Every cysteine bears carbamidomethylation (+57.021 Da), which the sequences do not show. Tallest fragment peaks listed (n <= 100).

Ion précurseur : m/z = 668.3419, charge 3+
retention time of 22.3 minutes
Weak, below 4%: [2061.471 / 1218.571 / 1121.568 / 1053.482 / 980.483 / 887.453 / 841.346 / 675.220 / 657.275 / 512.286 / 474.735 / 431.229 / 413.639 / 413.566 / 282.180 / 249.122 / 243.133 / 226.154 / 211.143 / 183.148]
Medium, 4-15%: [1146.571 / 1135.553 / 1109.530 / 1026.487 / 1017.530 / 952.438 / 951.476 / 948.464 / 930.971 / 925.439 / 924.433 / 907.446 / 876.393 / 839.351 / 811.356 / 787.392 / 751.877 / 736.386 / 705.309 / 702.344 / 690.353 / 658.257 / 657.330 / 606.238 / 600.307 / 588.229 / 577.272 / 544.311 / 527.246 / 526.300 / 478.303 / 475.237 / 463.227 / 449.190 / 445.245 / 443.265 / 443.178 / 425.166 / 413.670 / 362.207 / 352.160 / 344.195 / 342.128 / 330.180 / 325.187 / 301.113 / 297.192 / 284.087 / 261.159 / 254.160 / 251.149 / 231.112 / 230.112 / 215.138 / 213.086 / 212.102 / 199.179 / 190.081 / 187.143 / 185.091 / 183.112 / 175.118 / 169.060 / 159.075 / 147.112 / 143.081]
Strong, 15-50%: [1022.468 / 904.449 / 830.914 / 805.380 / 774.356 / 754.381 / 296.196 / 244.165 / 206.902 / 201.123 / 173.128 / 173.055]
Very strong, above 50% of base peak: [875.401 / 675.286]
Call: AASISAVSLEVAQPGPSSGPR with a sodium ion in place of a proton (+21.982 Da) (unlocalised)
Probability: 90%
From protein: Basement membrane-specific heparan sulfate proteoglycan core protein (Hspg2, E9PZ16)
Residues: 1503-1523
Precursor neutral mass: 2002.004 Da
Peak identities: [(175.118, "y1"), (600.307, "y6"), (657.330, "y7"), (754.381, "y8"), (702.344, "y14(2+)"), (751.877, "y15(2+)"), (787.392, "y16(2+)"), (830.914, "y17(2+)"), (887.453, "y18(2+)"), (930.971, "y19(2+)"), (143.081, "b2"), (230.112, "b3"), (951.476, "b10"), (1121.568, "b12"), (254.160, "y2-H2O"), (212.102, "b3-H2O"), (325.187, "b4-H2O")]

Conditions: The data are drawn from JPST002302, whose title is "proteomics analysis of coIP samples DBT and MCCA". Sample origin: Mus musculus. Sample details: genotype: wild type; treatment: IgG control pull-down. Protease used: trypsin. Mass spectrometer: Q Exactive. Fragmentation method: HCD.